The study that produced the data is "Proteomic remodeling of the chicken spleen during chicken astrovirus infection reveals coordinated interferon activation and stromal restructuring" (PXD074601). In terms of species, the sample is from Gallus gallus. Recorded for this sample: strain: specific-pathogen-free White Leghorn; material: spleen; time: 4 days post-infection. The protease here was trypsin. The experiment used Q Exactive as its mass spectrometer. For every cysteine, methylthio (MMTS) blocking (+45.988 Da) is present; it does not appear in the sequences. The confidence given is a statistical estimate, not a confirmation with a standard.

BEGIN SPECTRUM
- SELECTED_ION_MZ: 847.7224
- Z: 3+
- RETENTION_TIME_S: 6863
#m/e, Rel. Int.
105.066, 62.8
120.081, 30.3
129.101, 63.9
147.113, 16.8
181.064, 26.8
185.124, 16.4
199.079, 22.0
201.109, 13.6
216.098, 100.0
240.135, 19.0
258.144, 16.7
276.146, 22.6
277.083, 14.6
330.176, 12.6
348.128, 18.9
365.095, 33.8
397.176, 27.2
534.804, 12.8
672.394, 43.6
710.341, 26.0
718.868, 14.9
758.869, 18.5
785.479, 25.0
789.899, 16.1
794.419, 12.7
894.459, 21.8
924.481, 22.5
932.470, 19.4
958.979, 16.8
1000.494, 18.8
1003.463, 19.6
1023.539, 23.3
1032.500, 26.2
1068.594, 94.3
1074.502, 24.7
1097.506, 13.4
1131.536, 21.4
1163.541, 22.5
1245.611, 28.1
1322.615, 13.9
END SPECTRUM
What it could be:
1. SQCIM[Oxidation]EAEFDEKPADLPSLVEK	90%
Formula: C108H173N25O39S3; Precursor error: -1.2 ppm; Share of listed intensity explained: 54%; Backbone bonds with an ion: 10 of 21; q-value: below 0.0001; Taxon: Gallus gallus; Measured neutral mass: 2540.145 Da; Residues the ladder does not order: S1-Q2, A7-E8, F9-K12, P13-D15, P17-E21
Peaks accounted for: immonium F (120.08); y1-H2O (129.10); y1 (147.11); b2 (216.10); y2-H2O (258.14); b3 (365.10); y10++ (534.80); y6 (672.39); y7 (785.48); y14++ (794.42); y16++ (894.46); y17++ (958.98); y18-CH4SO++ (1000.49); y18++ (1032.50); y10 (1068.59); y20-CH4SO++ (1131.54); y20++ (1163.54)